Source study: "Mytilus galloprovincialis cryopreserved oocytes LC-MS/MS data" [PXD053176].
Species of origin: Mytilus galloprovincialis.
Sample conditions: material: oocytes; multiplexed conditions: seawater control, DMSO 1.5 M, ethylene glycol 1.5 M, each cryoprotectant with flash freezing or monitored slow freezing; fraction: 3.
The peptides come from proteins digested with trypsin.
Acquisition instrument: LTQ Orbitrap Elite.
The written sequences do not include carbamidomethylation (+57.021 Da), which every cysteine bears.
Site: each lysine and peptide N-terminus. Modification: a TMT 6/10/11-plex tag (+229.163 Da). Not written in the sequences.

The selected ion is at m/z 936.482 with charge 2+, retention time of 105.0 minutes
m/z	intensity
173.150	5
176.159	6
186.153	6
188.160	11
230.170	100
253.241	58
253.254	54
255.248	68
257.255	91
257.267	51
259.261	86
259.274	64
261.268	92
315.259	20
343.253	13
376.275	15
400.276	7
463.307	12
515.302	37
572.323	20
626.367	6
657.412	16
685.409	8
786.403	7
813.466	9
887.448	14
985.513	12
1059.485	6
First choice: LGDGLQGDTCYSK, 0.99
Chemical formula: C74[13C]8H132N18[15N]2O27S
Theoretical neutral mass: 1870.9501 Da
Share of listed intensity explained: 33%
Backbone bonds with an ion: 11 of 12
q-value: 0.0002
From protein: Nuclear pore complex protein Nup210 (MGAL_10B008439, A0A8B6F7I0)
Residues: 1554-1566
Species: Mytilus galloprovincialis
Observed mass: 1870.949 Da
Identified fragments: 230.170 (intact tag); 315.259 (a1); 343.253 (b1); 376.275 (y1); 400.276 (b2); 463.307 (y2); 515.302 (b3); 572.323 (b4); 626.367 (y3); 657.412 (a5); 685.409 (b5); 786.403 (y4); 813.466 (b6); 887.448 (y5); 985.513 (b8)